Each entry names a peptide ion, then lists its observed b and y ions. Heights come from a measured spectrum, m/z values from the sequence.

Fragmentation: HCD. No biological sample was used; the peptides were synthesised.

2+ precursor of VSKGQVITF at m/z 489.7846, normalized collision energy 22
166.086	41	y1+
187.108	4	b2+
267.134	100	y2+
300.179	1	b6++
315.203	2	b3+
356.721	5	b7++
380.218	5	y3+
407.245	23	b8++
479.286	2	y4+
500.283	8	b5+
599.351	25	b6+
664.366	1	y6+
712.435	89	b7+
792.461	7	y7+
813.483	26	b8+
879.493	11	y8+

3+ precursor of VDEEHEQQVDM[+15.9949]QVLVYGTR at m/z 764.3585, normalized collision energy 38
175.119	15	y1+
215.103	8	b2+
276.167	2	y2+
333.188	16	y3+
434.178	2	b7++
473.188	2	b4+
496.251	42	y4+
498.207	5	b8++
595.320	44	y5+
605.255	9	b10++
610.247	12	b5+
678.772	4	b11++
708.404	100	y6+
739.289	18	b6+
807.472	33	y7+
867.348	20	b7+
935.531	16	y8+
995.406	32	b8+
1094.475	14	b9+
1096.500	1	y18++
1197.593	2	y10+
1209.502	10	b10+
1356.537	2	b11+

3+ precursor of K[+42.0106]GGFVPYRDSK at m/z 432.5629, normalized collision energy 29
147.113	9	y1+
228.134	12	b2+
234.145	43	y2+
285.156	23	b3+
383.198	29	y6++
432.732	7	y7++
505.273	3	y4+
506.267	1	y8++
531.293	5	b5+
531.772	8	b9++
534.777	5	y9++
563.288	18	y10++
668.336	10	y5+
765.389	100	y6+
864.457	6	y7+

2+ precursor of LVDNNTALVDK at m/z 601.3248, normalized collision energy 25
147.113	5	y1+
213.160	64	b2+
262.140	27	y2+
328.187	11	b3+
361.208	16	y3+
442.230	2	b4+
474.292	9	y4+
495.249	4	y9++
544.783	10	y10++
545.329	9	y5+
556.273	3	b5+
646.377	10	y6+
728.357	3	b7+
760.420	7	y7+
841.441	2	b8+
874.463	12	y8+
940.510	2	b9+
989.490	100	y9+
1088.558	8	y10+

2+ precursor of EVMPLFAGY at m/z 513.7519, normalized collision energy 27
182.081	100	y1+
229.118	13	b2+
239.103	77	y2+
310.140	14	y3+
457.212	8	b4+
570.296	10	b5+
667.345	19	y6+
717.364	14	b6+
788.401	9	b7+
798.385	6	y7+
845.423	9	b8+

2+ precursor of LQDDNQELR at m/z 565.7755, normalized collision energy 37
175.119	25	y1+
242.150	14	b2+
288.203	30	y2+
357.177	2	b3+
417.246	12	y3+
545.304	10	y4+
659.347	40	y5+
774.374	29	y6+
889.401	100	y7+
1017.460	13	y8+